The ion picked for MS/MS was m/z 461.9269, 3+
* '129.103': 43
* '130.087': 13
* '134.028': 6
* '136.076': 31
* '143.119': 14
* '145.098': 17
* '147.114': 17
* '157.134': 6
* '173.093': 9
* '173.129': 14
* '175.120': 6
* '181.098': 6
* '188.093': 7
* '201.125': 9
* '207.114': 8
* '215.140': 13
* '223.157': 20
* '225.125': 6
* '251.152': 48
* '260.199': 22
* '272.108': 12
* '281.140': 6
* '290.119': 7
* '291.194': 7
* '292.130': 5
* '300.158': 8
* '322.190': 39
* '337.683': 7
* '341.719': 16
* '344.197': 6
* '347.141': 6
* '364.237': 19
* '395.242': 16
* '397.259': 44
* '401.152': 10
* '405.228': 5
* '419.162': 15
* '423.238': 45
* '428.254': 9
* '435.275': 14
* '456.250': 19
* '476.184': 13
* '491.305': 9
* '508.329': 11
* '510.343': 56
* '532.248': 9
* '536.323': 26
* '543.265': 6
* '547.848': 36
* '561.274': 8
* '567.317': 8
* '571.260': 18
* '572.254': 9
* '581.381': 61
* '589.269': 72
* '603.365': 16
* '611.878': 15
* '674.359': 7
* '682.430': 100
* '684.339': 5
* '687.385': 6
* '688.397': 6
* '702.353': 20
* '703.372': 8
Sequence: C[+58.0055]KELGITALHIK
Chance of being right: 0.99
Explained intensity: 74%
Protein match: Small ribosomal subunit protein uS11 (Rps14, P62264)
Residues: 85-96
Organism: Mus musculus
Matched peaks:
147.114 y(1)
260.199 y(2)
397.259 y(3)
510.343 y(4)
581.381 y(5)
291.194 y(5) 2+
682.430 y(6)
341.719 y(6) 2+
611.878 y(11) 2+
290.119 b(2)
419.162 b(3)
532.248 b(4)
589.269 b(5)
702.353 b(6)
129.103 y(1)-H2O
130.087 y(1)-NH3
603.365 y(11)-NH3 2+
272.108 b(2)-H2O
401.152 b(3)-H2O
571.260 b(5)-H2O
684.339 b(6)-H2O
134.028 a(1)
561.274 a(5)
674.359 a(6)
456.250 precursor-NH3 3+
145.098 internal TA-CO
173.093 internal TA
215.140 internal IT
223.157 internal LH-CO
251.152 internal LH
300.158 internal ELG
322.190 internal ALH
364.237 internal LHI
423.238 internal TALH
428.254 internal KELG
435.275 internal ALHI

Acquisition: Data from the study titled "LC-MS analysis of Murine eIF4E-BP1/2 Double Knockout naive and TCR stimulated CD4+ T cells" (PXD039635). This sample is of Mus musculus origin. Sample details: material: CD4+ T cells. The enzyme used for digestion was trypsin. The peptides were measured on Orbitrap Fusion.